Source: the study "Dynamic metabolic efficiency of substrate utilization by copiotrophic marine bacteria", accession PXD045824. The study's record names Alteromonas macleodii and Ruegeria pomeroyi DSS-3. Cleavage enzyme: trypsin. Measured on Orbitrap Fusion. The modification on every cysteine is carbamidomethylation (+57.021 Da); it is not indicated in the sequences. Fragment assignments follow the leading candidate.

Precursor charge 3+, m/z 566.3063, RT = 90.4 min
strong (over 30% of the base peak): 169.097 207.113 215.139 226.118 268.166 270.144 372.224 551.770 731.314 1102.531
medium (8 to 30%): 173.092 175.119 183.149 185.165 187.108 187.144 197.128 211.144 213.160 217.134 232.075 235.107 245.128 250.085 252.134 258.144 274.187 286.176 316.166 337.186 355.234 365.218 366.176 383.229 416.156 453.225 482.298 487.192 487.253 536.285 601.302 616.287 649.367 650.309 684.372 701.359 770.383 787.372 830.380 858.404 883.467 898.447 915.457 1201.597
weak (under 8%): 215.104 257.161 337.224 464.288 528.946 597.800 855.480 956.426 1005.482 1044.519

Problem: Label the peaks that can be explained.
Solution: y3 +PQK = 372.22, y4 +D = 487.25, y5 +Y = 650.31, y6 +H = 787.37, y7 +A = 858.40, y8 +F = 1005.48, y9 +P = 1102.53, y9++ = 551.77, y10 +V = 1201.60, y10++ = 601.30, b2 +LP = 211.14, b4 +AT = 383.23, y2-H2O = 257.16, y2-NH3 = 258.14, b4-H2O = 365.22, a2 = 183.15, a4 = 355.23, internal-PAT-H2O = 252.13, internal-ATI-H2O = 268.17, internal-PAT = 270.14, internal-ATI = 286.18, internal-PFA = 316.17, internal-HYD = 416.16, internal-PFAH = 453.23, internal-PATIV = 482.30, internal-AHYD = 487.19, internal-PFAHY = 616.29, internal-PFAHYD = 731.31

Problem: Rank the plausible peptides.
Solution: LPATIVPFAHYDPQK
Confidence: 99%